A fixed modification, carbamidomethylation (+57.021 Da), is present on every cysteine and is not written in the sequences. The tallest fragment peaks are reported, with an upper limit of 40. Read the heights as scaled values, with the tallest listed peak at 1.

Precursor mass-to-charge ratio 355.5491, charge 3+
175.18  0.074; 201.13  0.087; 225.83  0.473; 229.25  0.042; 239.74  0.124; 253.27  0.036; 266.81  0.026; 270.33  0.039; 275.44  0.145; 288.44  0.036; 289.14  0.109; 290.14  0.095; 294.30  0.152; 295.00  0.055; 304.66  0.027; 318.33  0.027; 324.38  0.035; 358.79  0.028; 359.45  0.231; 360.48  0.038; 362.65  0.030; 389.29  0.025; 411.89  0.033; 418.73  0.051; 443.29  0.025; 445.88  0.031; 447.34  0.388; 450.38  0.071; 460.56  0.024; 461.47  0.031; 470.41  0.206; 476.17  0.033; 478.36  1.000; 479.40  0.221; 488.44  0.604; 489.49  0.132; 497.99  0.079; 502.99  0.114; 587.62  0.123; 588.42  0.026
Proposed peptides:
1. LRAHVEALR [99%]
PTMs: none | Monoisotopic mass: 1063.6251 Da | Precursor mass error: +0.4 ppm | Explained intensity: 62% | Bond coverage: 5 of 8 | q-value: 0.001 | Neutral mass: 1063.625 Da | Order not shown by the fragments: L1-H4
Peak annotations:
175.18 y1
239.74 b4 2+
253.27 b2-NH3
288.44 y2
289.14 b5 2+
294.30 y5 2+
324.38 b3-NH3
359.45 y3
360.48 y3 isotope
445.88 b8 2+
470.41 y4-H2O
478.36 b4
479.40 b4 isotope
488.44 y4
489.49 y4 isotope
587.62 y5
588.42 y5 isotope

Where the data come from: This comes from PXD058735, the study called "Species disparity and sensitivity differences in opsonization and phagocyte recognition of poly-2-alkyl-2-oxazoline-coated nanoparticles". The enzyme used for digestion was trypsin. Measured on LTQ Orbitrap (CID). Fragment m/z values are accurate only to about 0.5.